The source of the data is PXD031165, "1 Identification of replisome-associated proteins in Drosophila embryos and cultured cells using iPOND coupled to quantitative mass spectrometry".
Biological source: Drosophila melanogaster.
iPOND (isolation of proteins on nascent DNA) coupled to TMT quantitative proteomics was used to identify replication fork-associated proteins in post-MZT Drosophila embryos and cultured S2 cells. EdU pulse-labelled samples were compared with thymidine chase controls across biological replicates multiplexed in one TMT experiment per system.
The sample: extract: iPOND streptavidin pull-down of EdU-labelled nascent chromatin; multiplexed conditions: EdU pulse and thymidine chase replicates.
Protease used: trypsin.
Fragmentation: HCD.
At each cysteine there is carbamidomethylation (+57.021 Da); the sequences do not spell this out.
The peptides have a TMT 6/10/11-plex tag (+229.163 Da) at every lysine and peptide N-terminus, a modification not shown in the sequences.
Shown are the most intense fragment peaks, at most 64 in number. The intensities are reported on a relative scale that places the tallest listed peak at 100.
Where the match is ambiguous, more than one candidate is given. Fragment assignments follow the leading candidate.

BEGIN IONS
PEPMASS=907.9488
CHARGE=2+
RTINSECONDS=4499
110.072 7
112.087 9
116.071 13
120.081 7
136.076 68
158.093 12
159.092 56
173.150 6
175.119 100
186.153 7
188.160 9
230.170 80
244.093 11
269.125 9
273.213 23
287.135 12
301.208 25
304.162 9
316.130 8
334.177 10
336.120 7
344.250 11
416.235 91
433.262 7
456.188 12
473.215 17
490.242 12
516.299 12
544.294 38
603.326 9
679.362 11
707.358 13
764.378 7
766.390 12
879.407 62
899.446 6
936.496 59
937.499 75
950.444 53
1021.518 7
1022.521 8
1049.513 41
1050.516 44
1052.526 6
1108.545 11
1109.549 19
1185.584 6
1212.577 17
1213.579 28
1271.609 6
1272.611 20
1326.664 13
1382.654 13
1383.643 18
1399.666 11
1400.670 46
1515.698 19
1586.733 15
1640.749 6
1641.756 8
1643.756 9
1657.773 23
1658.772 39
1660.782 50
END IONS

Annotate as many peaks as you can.
y1 175.119, b2 416.235, tag ion 230.170, immonium Y 136.076, b6 879.407, y7 936.496, immonium W 159.092, b7 950.444, b8 isotope 1050.516, b8 1049.513, b3 544.294, b1 301.208, a1 273.213, y3-NH3 473.215, b9 1212.577, b4 707.358, a3 516.299, y3 490.242, y1-NH3 158.093, y2-NH3 287.135, y5 766.390, int(DQ) 244.093, y9 1108.545, a4 679.362, y11 1399.666, int(AVY) 334.177, y2 304.162, y4 603.326, immonium R-NH3 112.087, int(WE) 316.130, a8 isotope 1022.521, a8 1021.518, b5 764.378, int(YGD) 336.120, y10 1271.609, p-NH3^2+ 899.446

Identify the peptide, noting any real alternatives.
ADQYGDAVYLWER
Conf.: 0.99

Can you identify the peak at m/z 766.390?
That's y5 at m/z 766.390, in other words the last 5 residues (YLWER), charge 1+.